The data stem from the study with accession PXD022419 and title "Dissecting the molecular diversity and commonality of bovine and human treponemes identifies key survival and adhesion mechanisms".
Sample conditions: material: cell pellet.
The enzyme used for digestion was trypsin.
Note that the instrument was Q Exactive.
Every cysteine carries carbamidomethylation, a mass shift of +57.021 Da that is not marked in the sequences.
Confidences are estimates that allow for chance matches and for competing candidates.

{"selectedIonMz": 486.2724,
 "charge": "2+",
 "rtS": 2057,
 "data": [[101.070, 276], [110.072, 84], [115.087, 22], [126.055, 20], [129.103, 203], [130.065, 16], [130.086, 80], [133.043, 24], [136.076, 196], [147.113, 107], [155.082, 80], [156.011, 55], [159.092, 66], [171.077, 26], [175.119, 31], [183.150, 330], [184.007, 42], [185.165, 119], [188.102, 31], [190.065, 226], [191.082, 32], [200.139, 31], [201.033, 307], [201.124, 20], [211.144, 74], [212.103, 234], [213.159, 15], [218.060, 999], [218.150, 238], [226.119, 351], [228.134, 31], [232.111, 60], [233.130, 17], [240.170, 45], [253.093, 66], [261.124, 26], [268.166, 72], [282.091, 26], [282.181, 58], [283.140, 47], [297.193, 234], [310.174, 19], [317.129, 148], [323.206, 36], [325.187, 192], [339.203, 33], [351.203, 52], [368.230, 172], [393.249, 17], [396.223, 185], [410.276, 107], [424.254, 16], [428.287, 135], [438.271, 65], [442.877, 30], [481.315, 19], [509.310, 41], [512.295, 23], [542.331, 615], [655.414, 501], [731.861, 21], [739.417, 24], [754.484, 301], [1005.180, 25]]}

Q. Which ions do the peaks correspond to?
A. 147.113: y1 +K, 218.150: y2 +A, 428.287: y4 +PI, 542.331: y6 +GG, 655.414: y7 +I, 754.484: y8 +V, 218.060: b2 +GC, 317.129: b3 +V, 129.103: y1-H2O, 130.086: y1-NH3, 200.139: y2-H2O, 201.124: y2-NH3, 410.276: y4-H2O, 190.065: a2, 155.082: internal-GP, 183.150: internal-PI-CO, 185.165: internal-VI-CO, 211.144: internal-PI, 212.103: internal-GGP, 213.159: internal-VI, 228.134: internal-IGG, 268.166: internal-GPI, 282.181: internal-PIA, 325.187: internal-IGGP, 339.203: internal-GPIA, 133.043: imm(C(cam))

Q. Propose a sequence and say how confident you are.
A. GCVIGGPIAK
Certainty: very high

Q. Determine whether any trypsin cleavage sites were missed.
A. The peptide contains none.

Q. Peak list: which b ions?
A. b2 and b3.